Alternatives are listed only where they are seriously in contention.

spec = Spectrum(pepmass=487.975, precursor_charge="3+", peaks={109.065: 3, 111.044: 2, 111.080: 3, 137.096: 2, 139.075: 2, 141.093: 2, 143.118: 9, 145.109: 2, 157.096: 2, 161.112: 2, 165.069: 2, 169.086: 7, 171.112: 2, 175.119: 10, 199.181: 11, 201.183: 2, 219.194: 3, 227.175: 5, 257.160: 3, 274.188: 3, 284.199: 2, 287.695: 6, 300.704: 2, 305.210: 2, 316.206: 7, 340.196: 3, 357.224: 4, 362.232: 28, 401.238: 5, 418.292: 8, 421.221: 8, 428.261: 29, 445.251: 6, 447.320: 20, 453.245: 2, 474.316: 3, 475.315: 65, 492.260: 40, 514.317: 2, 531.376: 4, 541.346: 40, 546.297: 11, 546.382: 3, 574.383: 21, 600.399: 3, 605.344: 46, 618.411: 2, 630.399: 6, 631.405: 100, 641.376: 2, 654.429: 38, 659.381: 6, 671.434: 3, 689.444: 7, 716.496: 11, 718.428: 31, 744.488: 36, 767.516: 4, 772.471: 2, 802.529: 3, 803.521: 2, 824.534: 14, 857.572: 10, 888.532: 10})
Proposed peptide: [iTRAQ8plex]-GLVGILLAM[Oxidation]VR
Est. probability: 99%
PTMs: an iTRAQ 8-plex tag on the N-terminus and oxidation on M9
Formula: C59[13C]7H120N17[15N]O16S
Theoretical neutral mass: 1460.9056 Da
Protein: Domain of unknown function at the cortex 1 domain-containing protein (PHATRDRAFT_48211, B7G6C7)
Species: Phaeodactylum tricornutum
Order not shown by the fragments: none
Explained peaks:
b4	631.41
b2	475.32
y5	605.34
y5-64	541.35
y4	492.26
y6-64	654.43
b5	744.49
y6	718.43
y4-64	428.26
b1	362.23
b3	574.38
a2	447.32
y8-64	824.53
IL-28 internal	199.18
a5	716.50
y8	888.53
b6	857.57
y1	175.12
GI-28 internal	143.12
y3	421.22
IL internal	227.18
y7-64	767.52
y3-64	357.22
a3	546.38
y2-17	257.16
y2	274.19
tag ion	305.21
VG internal	157.10
GI internal	171.11

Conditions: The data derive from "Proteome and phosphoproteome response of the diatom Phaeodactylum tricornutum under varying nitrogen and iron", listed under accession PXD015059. The sample analysed here came from Phaeodactylum tricornutum. The sample: material: cells. Enzyme: trypsin. Mass spectrometer: LTQ Orbitrap Velos.